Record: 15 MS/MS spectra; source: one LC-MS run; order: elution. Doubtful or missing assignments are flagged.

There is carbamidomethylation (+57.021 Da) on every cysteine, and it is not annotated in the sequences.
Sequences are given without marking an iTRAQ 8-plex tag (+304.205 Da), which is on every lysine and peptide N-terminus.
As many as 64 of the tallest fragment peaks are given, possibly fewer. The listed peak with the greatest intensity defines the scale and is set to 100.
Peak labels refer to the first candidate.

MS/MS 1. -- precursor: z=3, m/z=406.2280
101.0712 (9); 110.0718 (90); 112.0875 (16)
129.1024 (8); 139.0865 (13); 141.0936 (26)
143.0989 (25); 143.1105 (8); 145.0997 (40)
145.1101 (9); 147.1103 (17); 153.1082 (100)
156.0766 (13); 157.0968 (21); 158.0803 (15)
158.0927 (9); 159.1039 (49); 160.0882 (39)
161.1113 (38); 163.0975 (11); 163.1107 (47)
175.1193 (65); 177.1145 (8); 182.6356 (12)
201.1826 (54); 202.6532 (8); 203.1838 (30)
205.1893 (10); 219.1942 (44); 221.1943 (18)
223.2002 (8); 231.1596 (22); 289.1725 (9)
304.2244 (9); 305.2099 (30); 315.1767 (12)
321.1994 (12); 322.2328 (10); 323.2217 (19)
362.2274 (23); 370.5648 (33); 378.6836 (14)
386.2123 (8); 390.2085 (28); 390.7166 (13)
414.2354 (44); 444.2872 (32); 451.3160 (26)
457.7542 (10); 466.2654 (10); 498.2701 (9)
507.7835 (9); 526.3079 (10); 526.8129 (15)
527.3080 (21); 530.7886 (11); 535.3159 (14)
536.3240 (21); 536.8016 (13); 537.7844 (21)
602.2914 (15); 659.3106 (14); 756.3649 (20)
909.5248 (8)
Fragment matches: 175.1193: y1, 414.2354: b5++, 305.2099: whole tag, 390.2085: y3, 231.1596: b1++, 756.3649: y7, 112.0875: imm R-NH3, 602.2914: y5, 378.6836: y7++, 659.3106: y6, 457.7542: b6++, 158.0927: y1-NH3, 101.0712: imm Q
Peptide: RPGPDSQR - very high
Mass error: -0.4 ppm | Backbone bonds with an ion: 6 of 7

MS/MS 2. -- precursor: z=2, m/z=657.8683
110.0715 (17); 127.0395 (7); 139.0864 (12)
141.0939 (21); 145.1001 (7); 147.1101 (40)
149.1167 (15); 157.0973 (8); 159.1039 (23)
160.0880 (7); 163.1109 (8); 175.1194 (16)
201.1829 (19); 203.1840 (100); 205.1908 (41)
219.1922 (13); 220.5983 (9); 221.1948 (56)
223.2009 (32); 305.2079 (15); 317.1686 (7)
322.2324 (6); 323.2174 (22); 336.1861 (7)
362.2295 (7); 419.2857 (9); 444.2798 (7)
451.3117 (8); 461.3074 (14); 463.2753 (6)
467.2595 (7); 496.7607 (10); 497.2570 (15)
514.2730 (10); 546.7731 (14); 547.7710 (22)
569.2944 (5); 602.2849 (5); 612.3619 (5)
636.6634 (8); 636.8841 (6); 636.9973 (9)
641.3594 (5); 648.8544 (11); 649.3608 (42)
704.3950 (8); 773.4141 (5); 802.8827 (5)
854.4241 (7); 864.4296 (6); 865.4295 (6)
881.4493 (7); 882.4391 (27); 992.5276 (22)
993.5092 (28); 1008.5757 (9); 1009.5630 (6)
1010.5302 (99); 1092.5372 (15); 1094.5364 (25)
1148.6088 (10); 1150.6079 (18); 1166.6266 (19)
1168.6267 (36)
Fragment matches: 649.3608: precursor-NH3++, 461.3074: b2, 648.8544: precursor-H2O++, 451.3117: y1, 704.3950: b5, 362.2295: b1, 854.4241: y5, 865.4295: b6 M+1, 864.4296: b6
Peptide: GVEGGCK - moderate

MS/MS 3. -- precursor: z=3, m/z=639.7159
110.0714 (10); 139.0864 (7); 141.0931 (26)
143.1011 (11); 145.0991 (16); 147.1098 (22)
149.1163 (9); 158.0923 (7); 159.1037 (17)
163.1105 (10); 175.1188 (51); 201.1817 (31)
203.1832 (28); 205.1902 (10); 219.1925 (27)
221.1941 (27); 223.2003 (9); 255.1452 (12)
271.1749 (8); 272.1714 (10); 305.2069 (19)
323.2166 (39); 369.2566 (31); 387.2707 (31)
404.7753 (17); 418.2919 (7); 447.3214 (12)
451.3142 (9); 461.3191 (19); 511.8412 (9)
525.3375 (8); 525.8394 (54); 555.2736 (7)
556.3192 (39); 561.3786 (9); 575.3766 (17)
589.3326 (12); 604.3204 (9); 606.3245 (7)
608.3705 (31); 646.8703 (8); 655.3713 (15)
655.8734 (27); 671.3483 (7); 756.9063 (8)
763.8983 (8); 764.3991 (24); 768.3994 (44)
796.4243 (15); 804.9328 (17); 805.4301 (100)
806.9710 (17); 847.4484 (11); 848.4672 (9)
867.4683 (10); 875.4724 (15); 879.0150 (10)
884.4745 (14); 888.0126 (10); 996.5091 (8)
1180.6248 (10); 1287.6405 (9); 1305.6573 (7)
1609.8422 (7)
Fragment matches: 525.8394: b4++, 175.1188: y1, 768.3994: y8, 556.3192: y6, 369.2566: b1++, 461.3191: b3++, 575.3766: b5++, 404.7753: b2++, 255.1452: y2-NH3, 1180.6248: y12, 272.1714: y2, 867.4683: y9, 996.5091: y10, 158.0923: y1-NH3, 671.3483: y7
Peptide: KALEVPDGGGLPR - very high
Mass error: -2.4 ppm | Backbone bonds with an ion: 9 of 12

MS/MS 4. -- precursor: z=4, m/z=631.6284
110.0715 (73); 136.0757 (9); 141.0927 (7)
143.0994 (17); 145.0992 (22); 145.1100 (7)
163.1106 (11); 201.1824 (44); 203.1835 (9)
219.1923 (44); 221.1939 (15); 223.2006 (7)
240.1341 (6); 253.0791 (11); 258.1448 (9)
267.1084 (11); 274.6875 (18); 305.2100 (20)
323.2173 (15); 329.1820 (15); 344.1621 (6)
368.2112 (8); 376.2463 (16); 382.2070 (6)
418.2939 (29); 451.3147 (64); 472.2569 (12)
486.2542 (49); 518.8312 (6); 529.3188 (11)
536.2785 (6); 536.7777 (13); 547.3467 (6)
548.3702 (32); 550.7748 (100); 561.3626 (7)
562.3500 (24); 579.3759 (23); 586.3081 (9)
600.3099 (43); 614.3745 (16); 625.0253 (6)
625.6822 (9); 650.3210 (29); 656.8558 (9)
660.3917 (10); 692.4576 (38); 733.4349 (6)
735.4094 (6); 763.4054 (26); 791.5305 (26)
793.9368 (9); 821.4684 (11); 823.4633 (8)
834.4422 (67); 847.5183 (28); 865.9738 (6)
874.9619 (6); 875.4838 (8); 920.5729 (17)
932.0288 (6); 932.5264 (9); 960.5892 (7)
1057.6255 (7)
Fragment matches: 451.3147: y1, 548.3702: y2, 305.2100: whole tag, 274.6875: y2++, 660.3917: b7++, 932.5264: b13++ M+1, 823.4633: b11-H2O++, 960.5892: y13++, 932.0288: b13++, 735.4094: y12-H2O++, 547.3467: b5++, 518.8312: b4++
Peptide: GELKGPEISGSAQLPK - high
Mass error: +0.3 ppm | Backbone bonds with an ion: 7 of 15
Likely also present: ACNIAHEVIQK, 3+, precursor 631.02. Ions: 536.2785: b2, 579.3759: y2, 650.3210: b3, 692.4576: y3, 763.4054: b4, 791.5305: y4, 834.4422: b5, 920.5729: y5, 1057.6255: y6

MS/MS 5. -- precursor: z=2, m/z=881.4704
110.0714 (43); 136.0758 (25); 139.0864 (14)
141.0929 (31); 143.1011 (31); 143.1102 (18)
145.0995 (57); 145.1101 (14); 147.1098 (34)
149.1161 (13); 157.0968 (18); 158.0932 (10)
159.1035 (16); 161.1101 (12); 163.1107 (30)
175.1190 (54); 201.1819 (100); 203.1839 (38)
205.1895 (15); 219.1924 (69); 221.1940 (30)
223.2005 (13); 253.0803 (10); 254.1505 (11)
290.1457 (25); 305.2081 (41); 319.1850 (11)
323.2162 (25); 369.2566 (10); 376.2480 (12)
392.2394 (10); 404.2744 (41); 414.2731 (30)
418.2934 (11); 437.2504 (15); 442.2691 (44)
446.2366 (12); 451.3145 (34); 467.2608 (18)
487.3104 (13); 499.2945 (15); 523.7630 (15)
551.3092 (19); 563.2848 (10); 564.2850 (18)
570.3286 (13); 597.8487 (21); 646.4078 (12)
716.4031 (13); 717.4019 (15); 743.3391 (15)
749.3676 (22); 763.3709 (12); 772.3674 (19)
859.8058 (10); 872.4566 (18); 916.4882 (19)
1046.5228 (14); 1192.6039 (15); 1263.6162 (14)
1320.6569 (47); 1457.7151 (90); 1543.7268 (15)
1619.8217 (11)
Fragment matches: 175.1190: y1, 1320.6569: y13, 442.2691: b1, 110.0714: imm H, 414.2731: a1, 916.4882: y9, 564.2850: b8-H2O++, 872.4566: precursor-H2O++, 717.4019: b4, 1192.6039: y11, 523.7630: b7++, 499.2945: b2, 1263.6162: y12, 1046.5228: b7, 716.4031: y7, 570.3286: b3, 158.0932: y1-NH3
Peptide: HGAFEAEVLANSGR - high
Mass error: +8.5 ppm | Backbone bonds with an ion: 7 of 13

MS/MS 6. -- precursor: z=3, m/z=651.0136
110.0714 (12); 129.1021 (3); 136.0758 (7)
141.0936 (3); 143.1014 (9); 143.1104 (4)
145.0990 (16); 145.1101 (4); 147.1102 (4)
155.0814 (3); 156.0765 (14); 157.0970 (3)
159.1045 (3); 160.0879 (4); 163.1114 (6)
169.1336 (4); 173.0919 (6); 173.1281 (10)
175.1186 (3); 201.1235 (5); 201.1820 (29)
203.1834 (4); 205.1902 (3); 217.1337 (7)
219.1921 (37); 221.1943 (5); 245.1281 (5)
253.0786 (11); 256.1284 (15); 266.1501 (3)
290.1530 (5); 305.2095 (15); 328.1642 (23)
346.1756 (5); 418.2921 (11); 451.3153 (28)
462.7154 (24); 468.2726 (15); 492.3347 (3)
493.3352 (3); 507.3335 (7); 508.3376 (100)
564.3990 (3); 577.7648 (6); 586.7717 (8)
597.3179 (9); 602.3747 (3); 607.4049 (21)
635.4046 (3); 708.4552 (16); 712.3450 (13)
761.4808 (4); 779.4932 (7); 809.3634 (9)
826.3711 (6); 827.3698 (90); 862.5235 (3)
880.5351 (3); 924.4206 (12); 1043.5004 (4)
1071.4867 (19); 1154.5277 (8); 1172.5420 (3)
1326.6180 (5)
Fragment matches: 508.3376: y2, 827.3698: b4, 451.3153: y1, 328.1642: internal-PFT-H2O, 607.4049: y3, 1071.4867: b6, 708.4552: y4, 305.2095: whole tag, 468.2726: b1, 712.3450: b3, 924.4206: b5, 173.1281: internal-TV-CO, 809.3634: b4-H2O, 597.3179: b2, 1154.5277: b7-H2O, 779.4932: y5, 136.0758: imm Y, 217.1337: internal-PF-CO, 173.0919: internal-TA, 346.1756: internal-PFT, 201.1235: internal-TV, 245.1281: internal-PF, 1326.6180: b9-H2O, 1043.5004: a6, 761.4808: y5-H2O, 157.0970: internal-VG, 155.0814: internal-TA-H2O, 862.5235: y6-H2O, 880.5351: y6, 129.1021: internal-VG-CO, 1172.5420: b7
Peptide: YEDDPFTATVGK - very high
Mass error: -0.3 ppm | Backbone bonds with an ion: 11 of 11

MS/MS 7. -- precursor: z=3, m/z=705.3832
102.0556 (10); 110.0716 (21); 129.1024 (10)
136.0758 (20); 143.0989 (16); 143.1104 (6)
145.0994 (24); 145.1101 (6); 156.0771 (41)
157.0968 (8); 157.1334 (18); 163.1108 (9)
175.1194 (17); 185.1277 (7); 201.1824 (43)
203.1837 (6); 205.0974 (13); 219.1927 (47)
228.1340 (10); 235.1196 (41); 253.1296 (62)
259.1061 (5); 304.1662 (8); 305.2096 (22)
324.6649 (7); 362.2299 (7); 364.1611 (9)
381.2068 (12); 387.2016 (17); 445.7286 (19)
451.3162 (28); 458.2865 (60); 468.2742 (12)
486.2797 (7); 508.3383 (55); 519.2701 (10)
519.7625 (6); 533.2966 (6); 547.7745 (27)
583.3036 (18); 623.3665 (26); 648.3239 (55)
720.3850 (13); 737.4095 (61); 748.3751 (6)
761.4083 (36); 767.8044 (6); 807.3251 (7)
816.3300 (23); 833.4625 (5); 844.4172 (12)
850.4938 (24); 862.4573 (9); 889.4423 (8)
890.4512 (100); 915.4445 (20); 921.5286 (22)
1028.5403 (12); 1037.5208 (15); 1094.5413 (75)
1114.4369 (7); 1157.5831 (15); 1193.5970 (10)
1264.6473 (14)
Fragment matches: 890.4512: b6, 1094.5413: b8, 737.4095: y4, 648.3239: b4, 508.3383: y2, 761.4083: b5, 451.3162: y1, 623.3665: y3, 850.4938: y5, 305.2096: whole tag, 921.5286: y6, 157.1334: internal-AI-CO, 1037.5208: b7, 1264.6473: b10, 720.3850: y4-NH3, 205.0974: internal-FG, 228.1340: internal-IN, 129.1024: internal-GV-CO, 102.0556: imm E, 1193.5970: b9, 862.4573: a6, 157.0968: internal-GV, 304.1662: internal-FGV, 185.1277: internal-AI, 362.2299: b1, 533.2966: b3, 833.4625: y5-NH3
Peptide: GGNDLEFGVAINDGK - very high
Mass error: +0.6 ppm | Backbone bonds with an ion: 13 of 14

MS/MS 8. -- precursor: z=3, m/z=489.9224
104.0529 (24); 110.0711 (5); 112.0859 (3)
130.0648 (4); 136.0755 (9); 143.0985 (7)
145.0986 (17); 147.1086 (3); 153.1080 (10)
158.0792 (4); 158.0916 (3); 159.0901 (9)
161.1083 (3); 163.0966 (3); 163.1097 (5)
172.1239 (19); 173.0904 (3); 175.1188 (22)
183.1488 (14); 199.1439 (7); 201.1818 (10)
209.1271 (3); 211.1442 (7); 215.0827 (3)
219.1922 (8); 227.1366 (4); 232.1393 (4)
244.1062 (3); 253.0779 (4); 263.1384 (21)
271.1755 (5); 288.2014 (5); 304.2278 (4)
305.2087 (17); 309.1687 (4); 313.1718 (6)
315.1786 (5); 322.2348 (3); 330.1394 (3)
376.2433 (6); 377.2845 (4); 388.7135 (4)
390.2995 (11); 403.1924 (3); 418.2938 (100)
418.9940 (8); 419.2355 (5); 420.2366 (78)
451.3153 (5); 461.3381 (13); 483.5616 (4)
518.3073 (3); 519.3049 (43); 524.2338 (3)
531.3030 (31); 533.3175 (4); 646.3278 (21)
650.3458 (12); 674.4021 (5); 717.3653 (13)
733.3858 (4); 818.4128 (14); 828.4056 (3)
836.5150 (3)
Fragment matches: 420.2366: b1, 519.3049: b2, 531.3030: y4, 104.0529: imm M, 175.1188: y1, 646.3278: y5, 305.2087: whole tag, 818.4128: y7, 717.3653: y6, 650.3458: b3, 159.0901: imm W, 288.2014: y2, 271.1755: y2-NH3, 733.3858: b4-H2O, 173.0904: internal-TA, 158.0916: y1-NH3, 244.1062: internal-GW, 112.0859: imm R-NH3
Peptide: DVMTADGWLR - very high
Mass error: -2.8 ppm | Backbone bonds with an ion: 8 of 9

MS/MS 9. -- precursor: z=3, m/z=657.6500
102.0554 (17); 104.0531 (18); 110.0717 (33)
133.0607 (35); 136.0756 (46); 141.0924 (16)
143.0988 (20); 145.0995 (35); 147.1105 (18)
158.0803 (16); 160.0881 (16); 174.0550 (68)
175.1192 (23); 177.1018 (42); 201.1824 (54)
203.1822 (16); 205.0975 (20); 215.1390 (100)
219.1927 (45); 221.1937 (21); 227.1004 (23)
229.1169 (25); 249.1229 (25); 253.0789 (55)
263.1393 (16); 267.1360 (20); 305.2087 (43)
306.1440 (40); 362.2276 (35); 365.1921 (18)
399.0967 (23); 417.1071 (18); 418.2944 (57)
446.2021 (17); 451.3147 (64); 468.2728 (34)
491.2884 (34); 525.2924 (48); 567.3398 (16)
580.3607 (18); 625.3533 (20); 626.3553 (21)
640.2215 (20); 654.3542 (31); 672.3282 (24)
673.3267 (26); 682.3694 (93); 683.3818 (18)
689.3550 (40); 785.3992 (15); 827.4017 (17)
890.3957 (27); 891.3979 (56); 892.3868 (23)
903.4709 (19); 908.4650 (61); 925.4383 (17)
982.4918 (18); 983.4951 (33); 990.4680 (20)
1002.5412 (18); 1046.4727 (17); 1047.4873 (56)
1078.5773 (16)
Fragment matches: 451.3147: y1, 136.0756: imm Y, 491.2884: b1, 654.3542: b2, 626.3553: a2, 104.0531: imm M, 580.3607: y2, 925.4383: y5, 102.0554: imm E, 785.3992: b3
Peptide: WYMNFDDDEK - high
Mass error: -3.0 ppm | Backbone bonds with an ion: 6 of 9

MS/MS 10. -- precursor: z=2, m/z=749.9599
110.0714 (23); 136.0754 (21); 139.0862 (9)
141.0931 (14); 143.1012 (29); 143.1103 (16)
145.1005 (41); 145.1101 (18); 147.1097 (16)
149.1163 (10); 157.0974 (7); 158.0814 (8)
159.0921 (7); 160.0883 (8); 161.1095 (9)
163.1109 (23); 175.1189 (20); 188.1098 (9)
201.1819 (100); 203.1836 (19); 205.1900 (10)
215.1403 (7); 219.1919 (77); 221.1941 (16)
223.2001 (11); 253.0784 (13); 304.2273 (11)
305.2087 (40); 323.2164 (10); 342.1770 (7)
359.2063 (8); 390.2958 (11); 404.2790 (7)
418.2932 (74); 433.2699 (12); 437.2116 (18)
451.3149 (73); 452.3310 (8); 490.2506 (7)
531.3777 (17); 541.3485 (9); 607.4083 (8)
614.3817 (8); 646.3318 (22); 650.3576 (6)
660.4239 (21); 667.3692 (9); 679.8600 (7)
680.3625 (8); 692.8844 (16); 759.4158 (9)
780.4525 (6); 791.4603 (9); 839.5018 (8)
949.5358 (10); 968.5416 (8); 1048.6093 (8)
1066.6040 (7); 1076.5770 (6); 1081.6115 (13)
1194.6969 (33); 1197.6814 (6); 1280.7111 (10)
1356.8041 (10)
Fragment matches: 418.2932: b1, 451.3149: y1, 660.4239: b3, 531.3777: b2, 1081.6115: y7, 390.2958: a1, 949.5358: b6, 791.4603: b4, 607.4083: y3, 839.5018: y5, 968.5416: y6, 1048.6093: b7
Peptide: LLEMTGVK - very high
Mass error: +0.2 ppm | Backbone bonds with an ion: 7 of 7

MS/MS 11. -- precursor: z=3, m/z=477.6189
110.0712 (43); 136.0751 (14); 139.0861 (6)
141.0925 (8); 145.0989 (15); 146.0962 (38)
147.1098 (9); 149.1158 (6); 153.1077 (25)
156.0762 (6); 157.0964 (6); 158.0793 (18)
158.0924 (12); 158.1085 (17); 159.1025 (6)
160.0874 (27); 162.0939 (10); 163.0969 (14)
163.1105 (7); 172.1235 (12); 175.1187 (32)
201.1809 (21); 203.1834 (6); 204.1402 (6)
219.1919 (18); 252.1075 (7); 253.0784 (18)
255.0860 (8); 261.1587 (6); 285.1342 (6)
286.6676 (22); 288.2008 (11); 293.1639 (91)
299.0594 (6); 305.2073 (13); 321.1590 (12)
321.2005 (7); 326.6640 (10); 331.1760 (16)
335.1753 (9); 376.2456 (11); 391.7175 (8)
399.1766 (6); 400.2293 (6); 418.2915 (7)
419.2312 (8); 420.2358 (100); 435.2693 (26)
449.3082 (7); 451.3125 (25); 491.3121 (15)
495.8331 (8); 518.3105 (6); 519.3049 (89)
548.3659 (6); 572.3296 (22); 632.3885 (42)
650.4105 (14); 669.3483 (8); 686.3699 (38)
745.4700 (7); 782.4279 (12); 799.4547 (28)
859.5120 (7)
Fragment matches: 420.2358: b1, 519.3049: b2, 110.0712: imm H, 632.3885: b3, 686.3699: y5, 175.1187: y1, 799.4547: y6, 435.2693: y3, 572.3296: y4, 286.6676: y4++, 491.3121: a2, 158.0924: y1-NH3, 782.4279: y6-NH3, 288.2008: y2, 335.1753: y5-NH3++, 669.3483: y5-NH3, 391.7175: y6-NH3++, 859.5120: b5, 745.4700: b4, 252.1075: internal-NH, 399.1766: internal-NHF, 261.1587: internal-FL, 285.1342: internal-HF, 400.2293: y6++
Peptide: DVILNHFLR - very high
Mass error: +0.0 ppm | Backbone bonds with an ion: 8 of 8

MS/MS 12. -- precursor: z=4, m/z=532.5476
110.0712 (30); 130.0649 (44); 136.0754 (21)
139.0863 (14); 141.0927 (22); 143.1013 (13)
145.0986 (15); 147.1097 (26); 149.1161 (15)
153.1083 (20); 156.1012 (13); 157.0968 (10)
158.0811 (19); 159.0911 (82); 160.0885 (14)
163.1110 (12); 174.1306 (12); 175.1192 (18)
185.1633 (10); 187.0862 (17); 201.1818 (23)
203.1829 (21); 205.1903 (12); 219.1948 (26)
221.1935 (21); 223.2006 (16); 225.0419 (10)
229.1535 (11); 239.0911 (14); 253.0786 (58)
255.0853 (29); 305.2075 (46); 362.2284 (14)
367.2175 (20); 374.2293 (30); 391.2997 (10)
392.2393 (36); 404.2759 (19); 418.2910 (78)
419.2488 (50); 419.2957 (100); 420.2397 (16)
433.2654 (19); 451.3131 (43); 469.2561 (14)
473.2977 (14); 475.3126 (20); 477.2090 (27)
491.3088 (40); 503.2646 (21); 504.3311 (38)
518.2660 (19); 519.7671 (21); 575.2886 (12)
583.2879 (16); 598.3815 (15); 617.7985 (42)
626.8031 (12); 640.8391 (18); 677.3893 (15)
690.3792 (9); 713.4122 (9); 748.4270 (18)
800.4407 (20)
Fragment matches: 159.0911: imm W, 451.3131: y1, 491.3088: b2, 392.2393: b1, 110.0712: imm H, 519.7671: y6++, 800.4407: y4, 640.8391: y8++, 748.4270: b4, 598.3815: y2, 677.3893: b3, 473.2977: b2-H2O, 469.2561: y5++, 575.2886: y7-H2O++, 690.3792: y9++, 713.4122: y3
Peptide: SVWAVIETHSDFK - very high
Mass error: -0.4 ppm | Backbone bonds with an ion: 11 of 12

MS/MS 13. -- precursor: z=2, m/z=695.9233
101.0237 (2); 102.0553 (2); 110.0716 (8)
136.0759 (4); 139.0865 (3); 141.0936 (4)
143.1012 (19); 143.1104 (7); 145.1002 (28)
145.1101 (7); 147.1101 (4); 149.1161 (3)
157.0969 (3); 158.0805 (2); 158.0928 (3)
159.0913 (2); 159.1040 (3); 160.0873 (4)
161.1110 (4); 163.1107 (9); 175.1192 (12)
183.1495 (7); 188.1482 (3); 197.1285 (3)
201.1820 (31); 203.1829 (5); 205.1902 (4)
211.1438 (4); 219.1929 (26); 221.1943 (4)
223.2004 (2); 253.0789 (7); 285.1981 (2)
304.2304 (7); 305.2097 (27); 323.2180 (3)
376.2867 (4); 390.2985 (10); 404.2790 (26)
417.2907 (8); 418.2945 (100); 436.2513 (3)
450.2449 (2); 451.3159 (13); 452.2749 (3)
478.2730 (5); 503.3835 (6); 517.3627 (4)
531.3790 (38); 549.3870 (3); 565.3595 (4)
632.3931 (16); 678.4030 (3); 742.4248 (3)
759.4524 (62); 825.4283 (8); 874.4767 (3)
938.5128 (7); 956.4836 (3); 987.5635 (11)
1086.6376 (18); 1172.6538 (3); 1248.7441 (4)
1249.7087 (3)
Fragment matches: 759.4524: y7, 404.2790: b1, 632.3931: b3, 175.1192: y1, 987.5635: y9, 376.2867: a1, 517.3627: b2, 874.4767: y8, 158.0928: y1-NH3, 742.4248: y7-NH3, 450.2449: y4
Peptide: VIDPVLAFGR - very high
Mass error: +2.4 ppm | Backbone bonds with an ion: 5 of 9

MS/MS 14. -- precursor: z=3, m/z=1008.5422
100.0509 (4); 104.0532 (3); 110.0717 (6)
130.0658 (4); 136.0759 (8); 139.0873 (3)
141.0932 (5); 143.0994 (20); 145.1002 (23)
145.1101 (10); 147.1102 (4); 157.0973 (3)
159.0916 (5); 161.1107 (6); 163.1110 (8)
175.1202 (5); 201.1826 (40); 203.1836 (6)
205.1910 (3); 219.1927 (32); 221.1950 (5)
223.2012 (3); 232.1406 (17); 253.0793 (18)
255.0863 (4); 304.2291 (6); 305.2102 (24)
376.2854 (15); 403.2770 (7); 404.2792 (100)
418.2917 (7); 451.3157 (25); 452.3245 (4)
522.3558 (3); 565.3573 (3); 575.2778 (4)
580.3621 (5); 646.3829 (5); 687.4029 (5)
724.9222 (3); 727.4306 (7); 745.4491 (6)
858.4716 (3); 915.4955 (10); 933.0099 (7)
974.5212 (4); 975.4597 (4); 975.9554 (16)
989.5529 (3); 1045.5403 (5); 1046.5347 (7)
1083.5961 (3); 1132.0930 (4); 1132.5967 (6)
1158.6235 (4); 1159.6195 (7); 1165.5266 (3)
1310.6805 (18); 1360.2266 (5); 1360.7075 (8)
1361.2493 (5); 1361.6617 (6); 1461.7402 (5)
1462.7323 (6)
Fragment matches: 404.2792: b1, 451.3157: y1, 1310.6805: y18++, 376.2854: a1, 915.4955: y5, 727.4306: y3, 1046.5347: y6, 933.0099: b12++, 1159.6195: y7, 1462.7323: y10, 1361.6617: y9, 580.3621: y2, 687.4029: b4, 724.9222: b8++, 1083.5961: b15++, 858.4716: y4, 104.0532: imm M, 989.5529: b13++
Peptide: VPADEKEALTSDLMGMFEK - very high
Mass error: -2.5 ppm | Backbone bonds with an ion: 12 of 18

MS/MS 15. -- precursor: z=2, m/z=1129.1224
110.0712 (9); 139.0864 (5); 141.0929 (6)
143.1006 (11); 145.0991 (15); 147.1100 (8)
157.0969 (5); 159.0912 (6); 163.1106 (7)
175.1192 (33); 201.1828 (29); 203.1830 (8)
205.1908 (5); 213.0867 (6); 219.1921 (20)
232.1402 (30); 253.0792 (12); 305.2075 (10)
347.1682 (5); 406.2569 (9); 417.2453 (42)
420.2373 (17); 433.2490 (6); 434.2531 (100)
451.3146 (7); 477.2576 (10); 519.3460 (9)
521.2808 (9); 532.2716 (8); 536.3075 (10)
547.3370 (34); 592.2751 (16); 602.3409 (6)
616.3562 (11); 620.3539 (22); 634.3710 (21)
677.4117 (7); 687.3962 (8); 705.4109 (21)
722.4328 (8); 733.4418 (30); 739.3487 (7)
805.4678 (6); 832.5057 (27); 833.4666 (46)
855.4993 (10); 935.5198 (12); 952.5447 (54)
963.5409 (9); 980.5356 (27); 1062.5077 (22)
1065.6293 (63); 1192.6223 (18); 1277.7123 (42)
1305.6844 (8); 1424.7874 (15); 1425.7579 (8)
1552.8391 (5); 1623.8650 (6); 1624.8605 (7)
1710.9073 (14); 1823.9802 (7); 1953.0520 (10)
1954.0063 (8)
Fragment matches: 434.2531: b1, 1065.6293: y9, 952.5447: y8, 833.4666: b5, 417.2453: y3, 1277.7123: y11, 547.3370: b2, 175.1192: y1, 980.5356: b6, 634.3710: b3, 705.4109: b4, 1192.6223: b8, 1424.7874: y12, 1710.9073: y15, 935.5198: y8-NH3, 616.3562: b3-H2O, 536.3075: internal-PPLLD, 855.4993: y7, 519.3460: a2, 406.2569: a1, 532.2716: y4, 1305.6844: b9, 687.3962: b4-H2O, 1823.9802: y16, 1624.8605: y14 M+1, 677.4117: a4, 213.0867: internal-PD, 805.4678: a5, 1623.8650: y14, 1552.8391: y13, 347.1682: internal-AQF
Peptide: EISAQFPDLPPLLDIER - very high
Mass error: -0.3 ppm | Backbone bonds with an ion: 12 of 16

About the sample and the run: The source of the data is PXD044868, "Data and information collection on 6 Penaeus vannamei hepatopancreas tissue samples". Species: Penaeus vannamei. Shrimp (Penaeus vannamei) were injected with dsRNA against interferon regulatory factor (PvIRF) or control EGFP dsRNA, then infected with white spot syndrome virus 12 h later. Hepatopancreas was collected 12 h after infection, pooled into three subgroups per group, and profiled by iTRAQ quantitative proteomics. Experimental condition: material: hepatopancreas; treatment: white spot syndrome virus infection; time: 12 h post infection. Digestion was done with trypsin. Acquisition instrument: Q Exactive HF.